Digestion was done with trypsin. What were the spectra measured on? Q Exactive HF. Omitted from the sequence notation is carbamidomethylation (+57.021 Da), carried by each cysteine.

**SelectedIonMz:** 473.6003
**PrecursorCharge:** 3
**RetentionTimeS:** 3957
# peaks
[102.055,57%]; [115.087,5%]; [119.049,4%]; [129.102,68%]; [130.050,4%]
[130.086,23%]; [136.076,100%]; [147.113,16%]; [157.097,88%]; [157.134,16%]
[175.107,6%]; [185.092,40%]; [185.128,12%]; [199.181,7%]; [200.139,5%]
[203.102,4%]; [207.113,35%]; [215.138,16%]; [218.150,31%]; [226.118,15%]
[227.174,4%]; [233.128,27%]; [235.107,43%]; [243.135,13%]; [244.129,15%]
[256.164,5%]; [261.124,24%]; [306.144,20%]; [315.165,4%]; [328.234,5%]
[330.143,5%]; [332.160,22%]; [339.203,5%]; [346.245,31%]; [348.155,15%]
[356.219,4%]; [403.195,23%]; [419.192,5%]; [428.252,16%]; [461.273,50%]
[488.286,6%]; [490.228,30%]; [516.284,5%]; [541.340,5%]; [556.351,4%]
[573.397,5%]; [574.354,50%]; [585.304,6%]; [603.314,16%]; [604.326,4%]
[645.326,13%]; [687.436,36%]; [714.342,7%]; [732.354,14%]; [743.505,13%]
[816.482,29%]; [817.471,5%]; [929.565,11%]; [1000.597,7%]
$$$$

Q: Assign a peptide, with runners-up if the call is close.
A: SPYAALELLDKAK
Est. probability: 98%

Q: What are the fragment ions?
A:
147.113,y1
218.150,y2
346.245,y3
461.273,y4
574.354,y5
687.436,y6
816.482,y7
929.565,y8
1000.597,y9
185.092,b2
348.155,b3
419.192,b4
490.228,b5
603.314,b6
732.354,b7
129.102,y1-H2O
130.086,y1-NH3
200.139,y2-H2O
328.234,y3-H2O
330.143,b3-H2O
585.304,b6-H2O
714.342,b7-H2O
157.097,a2
157.134,internal AL-CO
185.128,internal AL
199.181,internal LL-CO
207.113,internal YA-CO
215.138,internal LE-CO
227.174,internal LL
233.128,internal PY-CO
235.107,internal YA
243.135,internal LE
244.129,internal DK
256.164,internal AAL
261.124,internal PY
306.144,internal YAA
315.165,internal DKA
332.160,internal PYA
356.219,internal LEL
403.195,internal PYAA
428.252,internal LDKA
516.284,internal PYAAL
645.326,internal PYAALE
102.055,E immonium
136.076,Y immonium

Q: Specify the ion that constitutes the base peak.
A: The peak at m/z 136.076 is Y immonium: the immonium ion of tyrosine.

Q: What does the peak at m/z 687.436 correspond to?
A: m/z 687.436 is y6: the last 6 residues (LLDKAK), charge 1+.